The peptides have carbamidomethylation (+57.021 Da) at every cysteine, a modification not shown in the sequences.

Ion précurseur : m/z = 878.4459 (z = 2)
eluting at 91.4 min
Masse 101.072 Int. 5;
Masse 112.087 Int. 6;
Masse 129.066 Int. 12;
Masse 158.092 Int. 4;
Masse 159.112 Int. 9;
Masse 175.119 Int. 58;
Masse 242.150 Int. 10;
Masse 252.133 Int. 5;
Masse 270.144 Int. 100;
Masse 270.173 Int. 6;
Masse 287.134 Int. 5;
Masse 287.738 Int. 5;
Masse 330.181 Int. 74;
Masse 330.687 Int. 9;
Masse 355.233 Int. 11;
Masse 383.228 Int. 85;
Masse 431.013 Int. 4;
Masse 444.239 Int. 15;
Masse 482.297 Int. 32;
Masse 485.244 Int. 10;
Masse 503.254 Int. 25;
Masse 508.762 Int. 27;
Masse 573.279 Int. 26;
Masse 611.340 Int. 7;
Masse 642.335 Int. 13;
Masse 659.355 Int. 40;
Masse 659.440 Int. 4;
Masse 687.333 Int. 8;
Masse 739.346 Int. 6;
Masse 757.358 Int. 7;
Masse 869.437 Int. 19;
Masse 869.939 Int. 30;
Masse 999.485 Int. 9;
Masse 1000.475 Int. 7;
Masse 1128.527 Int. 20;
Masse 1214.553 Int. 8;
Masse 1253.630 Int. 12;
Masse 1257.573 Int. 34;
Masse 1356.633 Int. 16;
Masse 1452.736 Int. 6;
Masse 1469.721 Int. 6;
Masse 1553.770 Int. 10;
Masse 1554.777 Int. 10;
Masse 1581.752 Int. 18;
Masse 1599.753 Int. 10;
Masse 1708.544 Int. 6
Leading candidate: (+27.99)-IQLVEEELDRAQER (prob. 0.90)
Mods: formylation on the N-terminus; Formula: C73H122N22O28; Calculated monoisotopic mass: 1754.8799 Da; Measured neutral mass: 1754.877 Da; Order not fixed by the main ion series: I1-Q2, L8-D9, A11-Q12
Peaks accounted for: 101.072 (imm. Q) | 112.087 (imm. R-NH3) | 158.092 (y(1)-NH3+) | 175.119 (y(1)+) | 242.150 (a(2)+) | 252.133 (b(2)-H2O+) | 270.144 (b(2)+) | 287.134 (y(2)-NH3+) | 355.233 (a(3)+) | 383.228 (b(3)+) | 444.239 (y(7)++) | 482.297 (b(4)+) | 485.244 (y(4)-H2O+) | 503.254 (y(4)+) | 508.762 (y(8)++) | 573.279 (y(9)++) | 611.340 (b(5)+) | 642.335 (y(5)-NH3+) | 659.355 (y(5)+) | 687.333 (y(11)++) | 757.358 (y(6)-NH3+) | 869.437 (b(7)+) | 869.939 (precursor-NH3++) | 999.485 (y(8)-NH3+) | 1128.527 (y(9)-NH3+) | 1253.630 (b(10)+) | 1257.573 (y(10)-NH3+) | 1356.633 (y(11)-NH3+) | 1452.736 (b(12)+) | 1469.721 (y(12)-NH3+) | 1553.770 (a(13)+) | 1554.777 (a(13)+ isotope) | 1581.752 (b(13)+)

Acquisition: organism=Homo sapiens. Sample details: strain: VCaP; material: prostate cancer cell line. Proteins were proteolysed with trypsin. Run on Q Exactive Plus, fragmented with HCD.